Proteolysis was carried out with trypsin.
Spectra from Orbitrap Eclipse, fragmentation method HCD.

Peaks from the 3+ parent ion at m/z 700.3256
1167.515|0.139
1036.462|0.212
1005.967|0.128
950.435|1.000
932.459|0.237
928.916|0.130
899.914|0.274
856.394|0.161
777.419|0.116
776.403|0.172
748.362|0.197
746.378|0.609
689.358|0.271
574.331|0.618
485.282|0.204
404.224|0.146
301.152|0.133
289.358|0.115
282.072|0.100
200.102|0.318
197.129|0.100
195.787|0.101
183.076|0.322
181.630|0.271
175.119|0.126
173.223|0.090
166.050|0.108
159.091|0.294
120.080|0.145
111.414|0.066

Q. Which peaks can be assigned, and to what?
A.
120.08 Imm-F
159.09 Imm-W
175.12 y1
183.08 b2-NH3
200.10 b2
301.15 b3
404.22 y3
574.33 y5
689.36 y6
746.38 y7
748.36 y12^2+
856.39 y14^2+
899.91 y15^2+
932.46 y8
950.44 y16^2+
1005.97 y17-NH3^2+
1036.46 b9
1167.52 b10

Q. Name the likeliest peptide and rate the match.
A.
1. AQTSTDRFEMWGDGLQTR	almost certain

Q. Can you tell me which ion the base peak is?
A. m/z 950.435 is labelled y16^2+, which refers to the last 16 residues (TSTDRFEMWGDGLQTR), charge 2+.

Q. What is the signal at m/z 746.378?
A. Ion: y7. m/z: 746.378. Corresponds to the last 7 residues (GDGLQTR), charge 1+.